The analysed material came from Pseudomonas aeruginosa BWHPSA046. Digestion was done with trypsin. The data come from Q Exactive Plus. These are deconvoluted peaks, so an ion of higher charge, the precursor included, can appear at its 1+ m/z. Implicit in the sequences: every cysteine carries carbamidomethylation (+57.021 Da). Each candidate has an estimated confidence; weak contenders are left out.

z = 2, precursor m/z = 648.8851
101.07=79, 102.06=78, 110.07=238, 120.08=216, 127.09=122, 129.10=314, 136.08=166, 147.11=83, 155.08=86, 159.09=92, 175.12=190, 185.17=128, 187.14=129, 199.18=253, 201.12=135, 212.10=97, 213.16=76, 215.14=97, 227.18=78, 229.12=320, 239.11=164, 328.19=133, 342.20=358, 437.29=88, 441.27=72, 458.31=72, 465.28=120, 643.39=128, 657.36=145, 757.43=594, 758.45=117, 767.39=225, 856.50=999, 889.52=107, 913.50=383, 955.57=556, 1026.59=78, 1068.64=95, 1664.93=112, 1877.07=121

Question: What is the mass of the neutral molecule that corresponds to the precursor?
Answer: A neutral mass of 1295.756 Da follows from (m/z − 1.00728) × 2.

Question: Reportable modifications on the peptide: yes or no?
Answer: None to report.

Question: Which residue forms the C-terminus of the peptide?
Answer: R (arginine).

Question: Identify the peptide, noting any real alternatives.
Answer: LDIVVNNAGILR
Probability correct: 0.99

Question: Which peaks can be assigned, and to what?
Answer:
- y1, 175.12
- int IV-CO, 185.17
- int IL-CO, 199.18
- a2, 201.12
- int IV, 213.16
- int IL, 227.18
- b2, 229.12
- int DIV, 328.19
- b3, 342.20
- b4, 441.27
- y4, 458.31
- y6, 643.39
- y7, 757.43
- y8, 856.50
- y9, 955.57

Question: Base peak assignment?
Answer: The peak at m/z 856.50 belongs to y8, i.e. the last 8 residues (VNNAGILR), charge 1+.